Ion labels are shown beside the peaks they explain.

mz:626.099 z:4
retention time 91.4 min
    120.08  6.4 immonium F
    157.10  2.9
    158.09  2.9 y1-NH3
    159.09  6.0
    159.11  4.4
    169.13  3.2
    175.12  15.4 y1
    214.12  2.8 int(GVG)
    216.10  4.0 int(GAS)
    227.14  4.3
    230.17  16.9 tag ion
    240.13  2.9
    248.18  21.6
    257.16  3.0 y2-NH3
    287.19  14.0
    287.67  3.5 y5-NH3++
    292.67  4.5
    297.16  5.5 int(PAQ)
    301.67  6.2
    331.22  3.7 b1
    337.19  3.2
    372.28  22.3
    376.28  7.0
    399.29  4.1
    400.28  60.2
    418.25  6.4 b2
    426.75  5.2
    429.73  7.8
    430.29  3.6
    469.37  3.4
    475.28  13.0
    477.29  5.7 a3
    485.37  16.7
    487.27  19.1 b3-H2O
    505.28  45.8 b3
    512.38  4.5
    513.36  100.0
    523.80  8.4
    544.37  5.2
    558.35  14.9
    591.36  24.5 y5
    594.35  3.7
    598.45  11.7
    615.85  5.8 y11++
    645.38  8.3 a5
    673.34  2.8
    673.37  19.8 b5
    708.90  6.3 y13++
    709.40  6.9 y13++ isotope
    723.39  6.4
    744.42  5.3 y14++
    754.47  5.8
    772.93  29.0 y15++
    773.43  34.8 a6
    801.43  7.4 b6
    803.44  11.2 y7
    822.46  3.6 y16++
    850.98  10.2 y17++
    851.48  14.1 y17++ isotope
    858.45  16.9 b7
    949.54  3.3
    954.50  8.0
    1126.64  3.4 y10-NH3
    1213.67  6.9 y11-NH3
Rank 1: [TMT6plex]-TSSPAQGVGASVSALRPDLGFVR (99%)
Modifications: a TMT 6/10/11-plex tag on the N-terminus; Formula: C106[13C]4H182N31[15N]O34; Share of listed intensity explained: 48%; Order taken from the database: P4-A5, S11-V12, S13-R16, P17-D18, L19-V22

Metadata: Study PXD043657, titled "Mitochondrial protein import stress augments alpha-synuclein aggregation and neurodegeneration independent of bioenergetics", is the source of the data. The biological material was derived from Mus musculus. Sample conditions: material: spinal cord, Triton X-100 insoluble fraction; extract: 0.5% Triton X-100 insoluble fraction. For digestion, trypsin was used. Run on Orbitrap Fusion Lumos.